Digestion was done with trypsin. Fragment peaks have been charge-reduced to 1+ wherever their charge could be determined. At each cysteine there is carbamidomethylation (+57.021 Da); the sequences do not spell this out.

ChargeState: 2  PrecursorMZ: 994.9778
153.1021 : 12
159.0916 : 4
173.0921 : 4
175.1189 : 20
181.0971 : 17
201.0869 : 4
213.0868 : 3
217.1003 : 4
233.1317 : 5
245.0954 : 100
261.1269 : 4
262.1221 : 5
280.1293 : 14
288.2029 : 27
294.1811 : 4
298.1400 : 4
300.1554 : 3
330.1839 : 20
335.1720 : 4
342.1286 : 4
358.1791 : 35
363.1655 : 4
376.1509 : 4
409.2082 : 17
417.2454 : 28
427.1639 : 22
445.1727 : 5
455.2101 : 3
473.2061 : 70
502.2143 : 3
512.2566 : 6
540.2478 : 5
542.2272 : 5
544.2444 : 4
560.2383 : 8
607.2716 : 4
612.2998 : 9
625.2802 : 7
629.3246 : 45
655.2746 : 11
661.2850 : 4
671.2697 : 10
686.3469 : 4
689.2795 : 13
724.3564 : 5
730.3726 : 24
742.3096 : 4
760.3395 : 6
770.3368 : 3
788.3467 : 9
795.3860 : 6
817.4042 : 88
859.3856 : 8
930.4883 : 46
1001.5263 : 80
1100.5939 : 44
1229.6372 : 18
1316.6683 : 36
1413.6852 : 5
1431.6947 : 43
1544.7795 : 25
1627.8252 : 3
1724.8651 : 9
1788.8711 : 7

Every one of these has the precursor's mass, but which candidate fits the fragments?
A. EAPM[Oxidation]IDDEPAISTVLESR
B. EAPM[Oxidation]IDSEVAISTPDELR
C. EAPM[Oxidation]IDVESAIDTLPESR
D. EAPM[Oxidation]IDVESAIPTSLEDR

B
The b and y ions that match come to 8 for A, 17 for B, 11 for C and 11 for D.

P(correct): 99%
Peaks accounted for: 175.1189: y1 +R, 288.2029: y2 +L, 417.2454: y3 +E, 629.3246: y5 +PD, 730.3726: y6 +T, 817.4042: y7 +S, 930.4883: y8 +I, 1001.5263: y9 +A, 1100.5939: y10 +V, 1229.6372: y11 +E, 1316.6683: y12 +S, 1431.6947: y13 +D, 1544.7795: y14 +I, 1788.8711: y16 +PM[Oxidation], 201.0869: b2 +EA, 298.1400: b3 +P, 445.1727: b4 +M[Oxidation], 612.2998: y5-NH3, 1413.6852: y13-H2O, 1627.8252: y15-CH4SO, 1724.8651: y16-CH4SO, 280.1293: b3-H2O, 427.1639: b4-H2O, 540.2478: b5-H2O, 655.2746: b6-H2O, 742.3096: b7-H2O, 173.0921: a2, 213.0868: int PD, 217.1003: int PM[Oxidation]-CO, 233.1317: int M[Oxidation]I-CO, 245.0954: int PM[Oxidation], 261.1269: int M[Oxidation]I, 300.1554: int EVA, 342.1286: int PDE, 358.1791: int PM[Oxidation]I, 376.1509: int M[Oxidation]ID, 455.2101: int PDEL, 473.2061: int PM[Oxidation]ID, 560.2383: int PM[Oxidation]IDS, 689.2795: int PM[Oxidation]IDSE